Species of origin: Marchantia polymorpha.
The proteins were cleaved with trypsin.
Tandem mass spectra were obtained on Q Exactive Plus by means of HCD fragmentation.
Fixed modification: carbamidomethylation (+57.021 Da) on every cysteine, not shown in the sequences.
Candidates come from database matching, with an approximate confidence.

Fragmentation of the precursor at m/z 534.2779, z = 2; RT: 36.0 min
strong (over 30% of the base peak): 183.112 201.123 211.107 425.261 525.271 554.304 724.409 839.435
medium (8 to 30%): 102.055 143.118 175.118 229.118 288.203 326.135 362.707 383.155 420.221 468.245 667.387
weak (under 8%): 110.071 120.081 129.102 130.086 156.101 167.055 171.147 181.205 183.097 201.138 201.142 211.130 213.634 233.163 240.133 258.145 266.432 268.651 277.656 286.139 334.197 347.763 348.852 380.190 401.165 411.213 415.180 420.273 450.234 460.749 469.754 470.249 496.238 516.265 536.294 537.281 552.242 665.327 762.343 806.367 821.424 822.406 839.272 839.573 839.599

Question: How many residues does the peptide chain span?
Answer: 9 residues.

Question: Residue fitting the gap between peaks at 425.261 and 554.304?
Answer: Gap of 129.043 observed, consistent with residue mass 129.043 for glutamate (E).

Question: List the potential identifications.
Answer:
#1 EVDGIEHIR [99%]

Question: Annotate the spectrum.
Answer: 175.118 is y_1, 288.203 is y_2, 425.261 is y_3, 554.304 is y_4, 277.656 is y_4^2, 667.387 is y_5, 334.197 is y_5^2, 724.409 is y_6, 362.707 is y_6^2, 839.435 is y_7, 420.221 is y_7^2, 469.754 is y_8^2, 229.118 is b_2, 401.165 is b_4, 536.294 is y_4-H2O, 537.281 is y_4-NH3, 268.651 is y_4-H2O^2, 821.424 is y_7-H2O, 822.406 is y_7-NH3, 411.213 is y_7-H2O^2, 460.749 is y_8-H2O^2, 211.107 is b_2-H2O, 326.135 is b_3-H2O, 383.155 is b_4-H2O, 496.238 is b_5-H2O, 762.343 is b_7-H2O, 102.055 is a_1, 201.123 is a_2, 525.271 is precursor-H2O^2, 286.139 is int. DGI, 380.190 is int. IEH, 415.180 is int. DGIE, 110.071 is H immonium

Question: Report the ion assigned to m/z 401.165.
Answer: Assignment for m/z 401.165: b_4, i.e. the first 4 residues (EVDG), charge 1+.

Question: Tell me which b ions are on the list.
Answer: b2 and b4.

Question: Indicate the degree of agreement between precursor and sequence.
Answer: Since the calculated m/z is 534.2776, the error works out to +0.5 ppm.

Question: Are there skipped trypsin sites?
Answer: Missed sites: 0.